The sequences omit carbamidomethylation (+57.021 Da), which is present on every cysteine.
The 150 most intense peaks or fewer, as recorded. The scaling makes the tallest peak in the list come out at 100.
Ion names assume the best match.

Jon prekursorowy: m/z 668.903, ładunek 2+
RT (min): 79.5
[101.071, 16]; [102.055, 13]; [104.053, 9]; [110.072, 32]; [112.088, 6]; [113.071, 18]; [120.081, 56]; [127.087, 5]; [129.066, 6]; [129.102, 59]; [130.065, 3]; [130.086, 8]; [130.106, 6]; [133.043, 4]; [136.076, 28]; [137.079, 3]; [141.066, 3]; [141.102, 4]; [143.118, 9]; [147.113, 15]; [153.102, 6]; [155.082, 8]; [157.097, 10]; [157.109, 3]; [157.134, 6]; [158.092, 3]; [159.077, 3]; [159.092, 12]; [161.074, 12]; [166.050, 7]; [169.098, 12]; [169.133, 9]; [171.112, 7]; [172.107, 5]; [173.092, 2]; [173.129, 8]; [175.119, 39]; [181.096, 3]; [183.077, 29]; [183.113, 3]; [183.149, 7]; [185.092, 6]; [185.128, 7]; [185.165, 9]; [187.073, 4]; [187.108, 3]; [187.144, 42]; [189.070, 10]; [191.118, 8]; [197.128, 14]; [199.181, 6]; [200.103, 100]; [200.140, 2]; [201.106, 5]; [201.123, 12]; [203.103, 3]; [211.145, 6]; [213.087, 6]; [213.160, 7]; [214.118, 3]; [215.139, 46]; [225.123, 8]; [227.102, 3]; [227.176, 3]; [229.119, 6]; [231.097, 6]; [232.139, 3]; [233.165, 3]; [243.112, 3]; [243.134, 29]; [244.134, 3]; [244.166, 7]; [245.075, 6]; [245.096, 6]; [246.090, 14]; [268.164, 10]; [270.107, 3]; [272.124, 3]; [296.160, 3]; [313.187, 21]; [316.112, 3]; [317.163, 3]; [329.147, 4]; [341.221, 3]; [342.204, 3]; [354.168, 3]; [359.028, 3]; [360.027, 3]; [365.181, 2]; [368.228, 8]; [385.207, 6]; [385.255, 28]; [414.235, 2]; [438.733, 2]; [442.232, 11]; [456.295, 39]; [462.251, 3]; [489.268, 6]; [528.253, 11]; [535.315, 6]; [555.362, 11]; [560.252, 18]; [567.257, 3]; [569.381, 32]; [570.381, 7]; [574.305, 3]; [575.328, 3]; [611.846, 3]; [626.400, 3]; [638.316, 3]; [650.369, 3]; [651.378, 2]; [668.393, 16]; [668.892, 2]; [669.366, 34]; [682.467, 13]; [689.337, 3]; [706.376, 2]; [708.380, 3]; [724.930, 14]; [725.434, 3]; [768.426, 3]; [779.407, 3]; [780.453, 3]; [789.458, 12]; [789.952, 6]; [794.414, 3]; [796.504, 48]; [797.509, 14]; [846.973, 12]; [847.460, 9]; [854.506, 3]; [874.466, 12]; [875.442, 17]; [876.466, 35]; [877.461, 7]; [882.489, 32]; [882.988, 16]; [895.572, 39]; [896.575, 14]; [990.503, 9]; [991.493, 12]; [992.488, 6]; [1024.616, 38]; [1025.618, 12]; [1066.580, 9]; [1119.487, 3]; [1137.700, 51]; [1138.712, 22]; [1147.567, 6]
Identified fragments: 175.119 is y1 +R; 385.255 is y3 +PL; 456.295 is y4 +A; 569.381 is y5 +I; 682.467 is y6 +L; 796.504 is y7 +N; 895.572 is y8 +V; 1024.616 is y9 +E; 1137.700 is y10 +L; 200.103 is b2 +AQ; 313.187 is b3 +L; 442.232 is b4 +E; 768.426 is b7 +VNL; 157.109 is y1-H2O; 158.092 is y1-NH3; 368.228 is y3-NH3; 183.077 is b2-NH3; 296.160 is b3-NH3; 638.316 is b6-NH3; 172.107 is a2; 414.235 is a4; 341.221 is internal NLI; 342.204 is internal LEV; 101.071 is imm Q; 102.055 is imm E; 112.088 is imm R-NH3; 201.106 is b2 13C; 570.381 is y5 13C; 797.509 is y7 13C; 896.575 is y8 13C; 1025.618 is y9 13C; 1138.712 is y10 13C
Candidate: AQLEVNLIAPLR
Probability: 0.99
PTMs: none | Molecular formula: C60H105N17O17 | Monoisotopic mass: 1335.7874 Da | Explained intensity: 37% | Backbone bonds with an ion: 9 of 11 | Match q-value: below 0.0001 | Protein: Oxidoreductase, short-chain dehydrogenase/reductase family (MXAN_6877, Q1CX81) | Protein positions: 106-117 | Residues the ladder does not order: A1-Q2, P10-L11

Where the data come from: The sample was prepared from Myxococcus xanthus DK 1622. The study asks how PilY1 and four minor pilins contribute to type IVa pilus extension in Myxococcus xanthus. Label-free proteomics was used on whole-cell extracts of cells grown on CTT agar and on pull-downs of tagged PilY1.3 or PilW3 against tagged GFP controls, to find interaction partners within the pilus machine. The sample: strain: DK1622 derivative. Digest: trypsin. The instrument was Q Exactive.